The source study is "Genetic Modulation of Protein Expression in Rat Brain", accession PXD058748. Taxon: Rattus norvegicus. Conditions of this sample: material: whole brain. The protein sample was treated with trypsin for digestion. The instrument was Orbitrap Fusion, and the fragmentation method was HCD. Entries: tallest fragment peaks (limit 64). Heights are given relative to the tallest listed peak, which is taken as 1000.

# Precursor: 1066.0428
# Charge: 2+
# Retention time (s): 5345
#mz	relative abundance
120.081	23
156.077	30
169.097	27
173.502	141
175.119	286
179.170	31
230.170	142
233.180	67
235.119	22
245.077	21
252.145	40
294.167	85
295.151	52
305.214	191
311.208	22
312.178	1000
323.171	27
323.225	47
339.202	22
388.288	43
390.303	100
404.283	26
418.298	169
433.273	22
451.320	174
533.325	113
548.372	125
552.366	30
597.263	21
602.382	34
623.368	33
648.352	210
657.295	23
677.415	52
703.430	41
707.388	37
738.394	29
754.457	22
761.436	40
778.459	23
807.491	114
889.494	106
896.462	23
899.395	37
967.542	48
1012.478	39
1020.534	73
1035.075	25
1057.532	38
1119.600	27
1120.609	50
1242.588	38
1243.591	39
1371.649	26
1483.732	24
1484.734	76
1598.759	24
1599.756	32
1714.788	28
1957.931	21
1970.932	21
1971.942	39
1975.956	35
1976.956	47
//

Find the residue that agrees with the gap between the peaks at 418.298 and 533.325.
The spacing of 115.027 matches aspartate (D), whose residue mass is 115.027.

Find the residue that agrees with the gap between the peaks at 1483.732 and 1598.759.
The observed gap, 115.027, agrees with the residue mass of aspartate (D), 115.027.

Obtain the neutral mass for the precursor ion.
2130.071 Da, found by subtracting 1.00728 from the m/z and multiplying the difference by 2.

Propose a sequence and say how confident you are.
[TMTpro]-IDDLQMVLNQTEDHR, probability 0.99

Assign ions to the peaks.
- y1, 175.119
- y2, 312.178
- y5, 657.295
- y7, 899.395
- y8, 1012.478
- y10, 1242.588
- y12, 1483.732
- y13, 1598.759
- b1, 418.298
- b2, 533.325
- b3, 648.352
- b4, 761.436
- b5, 889.494
- b6, 1020.534
- b7, 1119.600
- y2-18, 294.167
- y2-17, 295.151
- a1, 390.303
- precursor-17^2+, 1057.532
- int ED, 245.077
- tag ion, 305.214
- y10 isotope, 1243.591
- y13 isotope, 1599.756

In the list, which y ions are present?
y1, y2, y5, y7, y8, y10, y12 and y13.

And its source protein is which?
V-type proton ATPase 116 kDa subunit a 1 (Atp6v0a1, P25286), residues 265 to 279.